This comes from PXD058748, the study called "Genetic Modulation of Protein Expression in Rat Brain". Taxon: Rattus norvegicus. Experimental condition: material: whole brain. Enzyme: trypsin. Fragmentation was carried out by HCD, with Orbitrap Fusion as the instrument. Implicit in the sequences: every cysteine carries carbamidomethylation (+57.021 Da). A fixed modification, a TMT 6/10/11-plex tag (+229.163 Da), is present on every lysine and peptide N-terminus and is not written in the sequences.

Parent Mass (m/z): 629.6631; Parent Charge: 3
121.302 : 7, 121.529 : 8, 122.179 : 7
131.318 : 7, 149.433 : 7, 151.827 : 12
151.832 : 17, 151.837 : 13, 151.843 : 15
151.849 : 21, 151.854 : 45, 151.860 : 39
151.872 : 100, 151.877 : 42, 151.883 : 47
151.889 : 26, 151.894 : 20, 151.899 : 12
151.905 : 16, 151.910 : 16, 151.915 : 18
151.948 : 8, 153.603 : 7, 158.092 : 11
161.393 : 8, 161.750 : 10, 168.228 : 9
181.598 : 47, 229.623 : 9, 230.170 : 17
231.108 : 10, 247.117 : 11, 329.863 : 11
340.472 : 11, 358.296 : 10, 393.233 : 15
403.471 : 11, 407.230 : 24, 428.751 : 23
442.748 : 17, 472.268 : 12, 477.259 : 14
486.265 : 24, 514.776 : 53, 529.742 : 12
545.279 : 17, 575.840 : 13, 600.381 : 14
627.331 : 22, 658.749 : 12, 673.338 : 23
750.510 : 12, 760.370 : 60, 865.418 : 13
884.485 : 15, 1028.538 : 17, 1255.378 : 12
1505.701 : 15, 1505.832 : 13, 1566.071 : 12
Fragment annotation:
m/z 158.092: y1-NH3
m/z 230.170: cleaved tag
m/z 407.230: b8++
m/z 442.748: b9++
m/z 477.259: b10-H2O++
m/z 486.265: b10++
m/z 514.776: b11++
m/z 545.279: y7
m/z 627.331: b14-H2O++
m/z 673.338: y9
m/z 760.370: y10
m/z 884.485: b9
m/z 1028.538: b11
Sequences that fit:
#1 RGGGAAGGASGVSGAGAAGGGR - 90%
Modifications: only the fixed ones | Calculated mass: 1885.9670 Da | Mass error: +0.3 ppm | Intensity explained: 27% | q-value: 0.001 | Protein: Kelch domain-containing protein 10 (Klhdc10, Q5U3Y0) | Protein positions: 13-34 | Protein's organism: Rattus norvegicus